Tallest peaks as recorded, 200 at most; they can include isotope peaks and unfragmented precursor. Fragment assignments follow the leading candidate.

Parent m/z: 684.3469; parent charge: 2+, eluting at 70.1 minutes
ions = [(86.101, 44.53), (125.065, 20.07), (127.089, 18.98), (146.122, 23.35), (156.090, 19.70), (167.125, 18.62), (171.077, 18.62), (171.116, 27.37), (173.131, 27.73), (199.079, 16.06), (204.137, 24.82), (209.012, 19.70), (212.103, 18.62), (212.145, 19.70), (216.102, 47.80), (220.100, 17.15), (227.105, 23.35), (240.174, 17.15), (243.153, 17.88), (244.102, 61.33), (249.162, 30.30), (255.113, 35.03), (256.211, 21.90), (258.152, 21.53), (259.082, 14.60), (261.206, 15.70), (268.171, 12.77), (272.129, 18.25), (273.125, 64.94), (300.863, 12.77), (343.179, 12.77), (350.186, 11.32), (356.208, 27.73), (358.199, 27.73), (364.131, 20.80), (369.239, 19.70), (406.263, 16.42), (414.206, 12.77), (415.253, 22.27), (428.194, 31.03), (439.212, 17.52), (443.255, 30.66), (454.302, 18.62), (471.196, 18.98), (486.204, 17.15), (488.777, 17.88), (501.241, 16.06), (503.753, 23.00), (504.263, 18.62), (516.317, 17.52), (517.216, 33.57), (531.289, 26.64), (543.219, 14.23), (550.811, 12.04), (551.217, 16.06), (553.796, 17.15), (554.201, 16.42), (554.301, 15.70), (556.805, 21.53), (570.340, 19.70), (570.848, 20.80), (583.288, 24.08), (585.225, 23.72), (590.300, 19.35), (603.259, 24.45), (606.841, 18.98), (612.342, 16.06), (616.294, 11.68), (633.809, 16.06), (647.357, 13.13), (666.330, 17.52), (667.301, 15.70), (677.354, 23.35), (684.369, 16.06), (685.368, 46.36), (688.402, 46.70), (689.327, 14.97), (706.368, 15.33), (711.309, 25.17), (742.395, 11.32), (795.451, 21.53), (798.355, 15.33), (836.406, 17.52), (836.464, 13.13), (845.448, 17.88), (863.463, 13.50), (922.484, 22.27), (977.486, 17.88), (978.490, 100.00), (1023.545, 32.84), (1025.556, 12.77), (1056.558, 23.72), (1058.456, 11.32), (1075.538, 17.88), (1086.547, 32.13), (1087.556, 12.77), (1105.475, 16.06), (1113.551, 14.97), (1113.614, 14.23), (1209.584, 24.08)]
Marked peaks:
- y6, 688.402
- y8 +SF, 922.484
- y9 +T, 1023.545
- b2 +NE, 244.102
- y2-H2O, 258.152
- y9-NH3^2, 503.753
- y10-H2O^2, 553.796
- b4-H2O, 428.194
- a2, 216.102
- y9-NH3^2 iso1, 504.263
- y10-H2O^2 iso1, 554.301
Proposed peptide: NETTSFGELLEK (90%)
Modified residues: none
Elemental formula: C59H94N14O23
Calculated mass: 1366.6616 Da
Explained intensity: 15%
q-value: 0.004
Order taken from the database: N1-E2, S5-F6, G7-K12

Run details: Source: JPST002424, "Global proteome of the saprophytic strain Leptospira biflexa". The sample: organism: Leptospira biflexa; strain: serovar Patoc strain Patoc 1 (Paris); fraction: gel section 9. The enzyme used for digestion was trypsin. Tandem mass spectra were obtained on Q Exactive.